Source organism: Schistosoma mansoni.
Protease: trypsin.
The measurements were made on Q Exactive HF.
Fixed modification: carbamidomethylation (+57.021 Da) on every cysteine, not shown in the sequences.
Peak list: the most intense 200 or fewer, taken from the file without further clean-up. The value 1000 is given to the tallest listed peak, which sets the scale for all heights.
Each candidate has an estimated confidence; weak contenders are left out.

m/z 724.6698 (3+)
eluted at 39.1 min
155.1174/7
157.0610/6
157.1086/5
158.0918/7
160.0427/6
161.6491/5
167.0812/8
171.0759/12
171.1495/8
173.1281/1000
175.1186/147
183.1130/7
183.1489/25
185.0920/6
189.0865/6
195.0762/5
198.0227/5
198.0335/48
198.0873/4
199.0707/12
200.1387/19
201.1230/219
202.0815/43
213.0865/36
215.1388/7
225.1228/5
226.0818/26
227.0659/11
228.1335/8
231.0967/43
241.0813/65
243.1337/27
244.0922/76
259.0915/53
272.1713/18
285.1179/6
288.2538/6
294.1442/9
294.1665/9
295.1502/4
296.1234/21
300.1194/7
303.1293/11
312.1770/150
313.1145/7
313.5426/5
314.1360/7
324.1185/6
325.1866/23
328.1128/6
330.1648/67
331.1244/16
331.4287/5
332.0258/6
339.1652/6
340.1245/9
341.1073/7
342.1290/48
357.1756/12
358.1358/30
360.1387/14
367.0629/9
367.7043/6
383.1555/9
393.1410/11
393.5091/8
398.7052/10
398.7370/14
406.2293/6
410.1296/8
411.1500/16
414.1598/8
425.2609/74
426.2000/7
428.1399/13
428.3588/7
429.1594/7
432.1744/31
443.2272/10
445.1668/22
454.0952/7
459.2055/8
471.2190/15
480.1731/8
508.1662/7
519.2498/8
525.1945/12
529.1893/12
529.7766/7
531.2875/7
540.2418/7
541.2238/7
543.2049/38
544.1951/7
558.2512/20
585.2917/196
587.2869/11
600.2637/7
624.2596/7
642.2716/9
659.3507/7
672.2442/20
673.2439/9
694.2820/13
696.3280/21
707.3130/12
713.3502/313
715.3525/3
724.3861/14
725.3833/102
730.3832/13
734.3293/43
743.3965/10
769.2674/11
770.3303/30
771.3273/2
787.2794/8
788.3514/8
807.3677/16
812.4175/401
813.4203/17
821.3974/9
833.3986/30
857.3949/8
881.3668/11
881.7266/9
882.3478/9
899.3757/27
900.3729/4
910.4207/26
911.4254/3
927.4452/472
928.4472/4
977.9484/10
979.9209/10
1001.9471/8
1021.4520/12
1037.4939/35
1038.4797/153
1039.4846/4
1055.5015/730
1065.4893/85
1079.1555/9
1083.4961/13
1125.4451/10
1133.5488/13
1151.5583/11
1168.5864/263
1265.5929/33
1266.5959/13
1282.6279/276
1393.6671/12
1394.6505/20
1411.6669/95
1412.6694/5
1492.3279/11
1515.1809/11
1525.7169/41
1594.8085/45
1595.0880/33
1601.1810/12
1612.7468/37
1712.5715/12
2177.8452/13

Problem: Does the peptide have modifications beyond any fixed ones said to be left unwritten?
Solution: Nope.

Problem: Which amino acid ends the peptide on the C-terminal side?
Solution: Arginine, R.

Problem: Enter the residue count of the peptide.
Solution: The peptide is 18 residues long.

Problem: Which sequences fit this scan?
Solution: SIEETSNENIQDVQCIHR
Chance of being right: 0.99

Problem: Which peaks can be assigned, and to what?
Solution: y1 = 175.1186, y2 = 312.1770, y3 = 425.2609, y4 = 585.2917, y5 = 713.3502, y5 2+ = 357.1756, y6 = 812.4175, y7 = 927.4452, y8 = 1055.5015, y9 = 1168.5864, y10 = 1282.6279, y11 = 1411.6669, y12 = 1525.7169, y13 = 1612.7468, y14 2+ = 857.3949, b2 = 201.1230, b3 = 330.1648, b4 = 459.2055, y1-H2O = 157.1086, y1-NH3 = 158.0918, y2-H2O = 294.1665, y5-NH3 = 696.3280, y7-NH3 = 910.4207, y8-H2O = 1037.4939, y8-NH3 = 1038.4797, y8-H2O 2+ = 519.2498, y9-NH3 = 1151.5583, y10-NH3 = 1265.5929, y11-H2O = 1393.6671, y11-NH3 = 1394.6505, b2-H2O = 183.1130, a2 = 173.1281, TS-H2O internal = 171.0759, TS internal = 189.0865, NI-CO internal = 200.1387, SN internal = 202.0815, ET-H2O internal = 213.0865, IE-CO internal = 215.1388, IE-H2O internal = 225.1228, NE-H2O internal = 226.0818, NI internal = 228.1335, ET internal = 231.0967, EE-H2O internal = 241.0813, IE internal = 243.1337, NE internal = 244.0922, EE internal = 259.0915, TSN-H2O internal = 285.1179, TSN internal = 303.1293, SNE-H2O internal = 313.1145, SNE internal = 331.1244, NEN-H2O internal = 340.1245, EET-H2O internal = 342.1290, NEN internal = 358.1358, EET internal = 360.1387, ETSN internal = 432.1744, SNEN internal = 445.1668, NENI internal = 471.2190, y6 isotope = 813.4203, y7-NH3 isotope = 911.4254, y7 isotope = 928.4472, y8-NH3 isotope = 1039.4846, y10-NH3 isotope = 1266.5959, y11 isotope = 1412.6694

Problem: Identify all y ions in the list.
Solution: y1, y2, y3, y4, y5, y6, y7, y8, y9, y10, y11, y12, y13 and y14.

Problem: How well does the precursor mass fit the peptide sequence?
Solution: The calculated m/z equals 724.6710; accordingly, the error equals -1.7 ppm.

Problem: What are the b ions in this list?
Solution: b2, b3 and b4.